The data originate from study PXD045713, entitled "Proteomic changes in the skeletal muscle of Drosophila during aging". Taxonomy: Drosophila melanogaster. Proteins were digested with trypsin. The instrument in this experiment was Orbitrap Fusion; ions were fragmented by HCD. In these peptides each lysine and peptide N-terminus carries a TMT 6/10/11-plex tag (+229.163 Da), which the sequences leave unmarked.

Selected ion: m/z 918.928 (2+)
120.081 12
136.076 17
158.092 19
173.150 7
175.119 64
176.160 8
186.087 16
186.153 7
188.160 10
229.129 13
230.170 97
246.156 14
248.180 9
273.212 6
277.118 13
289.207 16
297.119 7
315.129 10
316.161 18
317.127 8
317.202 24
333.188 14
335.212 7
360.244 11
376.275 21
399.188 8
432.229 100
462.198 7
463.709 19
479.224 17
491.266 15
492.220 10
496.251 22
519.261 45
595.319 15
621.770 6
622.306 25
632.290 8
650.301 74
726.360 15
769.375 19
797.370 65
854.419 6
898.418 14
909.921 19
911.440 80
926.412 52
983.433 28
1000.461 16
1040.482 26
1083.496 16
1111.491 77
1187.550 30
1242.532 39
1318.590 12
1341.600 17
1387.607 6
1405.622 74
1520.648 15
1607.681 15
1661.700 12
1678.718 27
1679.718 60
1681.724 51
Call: SDSMFEGQMVYSAR
Chance of being right: 0.99
Chemical formula: C75[13C]4H122N19[15N]O26S2
Calculated monoisotopic mass: 1835.8385 Da
Bond coverage: 13 of 13
Protein: Amidophosphoribosyltransferase (Prat2, Q967S0)
Location: 335-348
Organism: Drosophila melanogaster
Precursor neutral mass: 1835.841 Da
Order not fixed by the main ion series: none
Peak assignments:
120.081 12 imm F
136.076 17 imm Y
158.092 19 y1-NH3
173.150 7 ?
175.119 64 y1
176.160 8 ?
186.087 16 internal-GQ
186.153 7 ?
188.160 10 ?
229.129 13 y2-NH3
230.170 97 whole tag
246.156 14 y2
248.180 9 ?
273.212 6 ?
277.118 13 internal-FE
289.207 16 a1
297.119 7 internal-EGQ-H2O
315.129 10 internal-EGQ
316.161 18 y3-NH3
317.127 8 internal-GQM
317.202 24 b1
333.188 14 y3
335.212 7 ?
360.244 11 ?
376.275 21 ?
399.188 8 ?
432.229 100 b2
462.198 7 internal-FEGQ
463.709 19 ?
479.224 17 y4-NH3
491.266 15 a3
492.220 10 ?
496.251 22 y4
519.261 45 b3
595.319 15 y5
621.770 6 ?
622.306 25 a4
632.290 8 b4-H2O
650.301 74 b4
726.360 15 y6
769.375 19 a5
797.370 65 b5
854.419 6 y7
898.418 14 a6
909.921 19 p-H2O 2+
911.440 80 y8
926.412 52 b6
983.433 28 b7
1000.461 16 ?
1040.482 26 y9
1083.496 16 a8
1111.491 77 b8
1187.550 30 y10
1242.532 39 b9
1318.590 12 y11
1341.600 17 b10
1387.607 6 y12-H2O
1405.622 74 y12
1520.648 15 y13
1607.681 15 ?
1661.700 12 ?
1678.718 27 ?
1679.718 60 ?
1681.724 51 ?